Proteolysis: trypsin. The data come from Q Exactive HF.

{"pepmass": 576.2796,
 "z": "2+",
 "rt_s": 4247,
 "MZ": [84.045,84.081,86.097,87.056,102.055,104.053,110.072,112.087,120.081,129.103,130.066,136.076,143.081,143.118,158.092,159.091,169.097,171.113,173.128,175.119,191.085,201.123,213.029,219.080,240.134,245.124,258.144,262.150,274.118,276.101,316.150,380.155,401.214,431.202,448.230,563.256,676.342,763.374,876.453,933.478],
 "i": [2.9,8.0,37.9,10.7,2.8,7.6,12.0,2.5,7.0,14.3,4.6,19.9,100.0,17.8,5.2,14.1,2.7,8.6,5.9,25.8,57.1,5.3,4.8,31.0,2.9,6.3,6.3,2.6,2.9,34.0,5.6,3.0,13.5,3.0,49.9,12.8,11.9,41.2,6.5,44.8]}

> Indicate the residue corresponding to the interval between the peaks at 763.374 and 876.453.
They sit 113.079 apart, and that matches leucine or isoleucine (L/I) (residue mass 113.084).

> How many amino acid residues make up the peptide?
Residue count: 10.

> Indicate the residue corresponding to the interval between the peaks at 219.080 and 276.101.
A difference of 57.021 is observed; it matches glycine (G), residue mass 57.021.

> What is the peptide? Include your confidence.
1. SMGLSLDWSR - 0.99

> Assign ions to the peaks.
86.097 L/I immonium, 104.053 M immonium, 112.087 R-NH3 immonium, 143.118 GL-CO internal, 158.092 y1-NH3, 159.091 W immonium, 171.113 GL internal, 173.128 LS-CO internal, 175.119 y1, 191.085 a2, 201.123 LS internal, 219.080 b2, 240.134 GLS-H2O internal, 245.124 y2-NH3, 258.144 GLS internal, 262.150 y2, 274.118 WS internal, 276.101 b3, 316.150 SLD internal, 431.202 y3-NH3, 448.230 y3, 563.256 y4, 676.342 y5, 763.374 y6, 876.453 y7, 933.478 y8

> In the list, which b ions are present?
b2 and b3.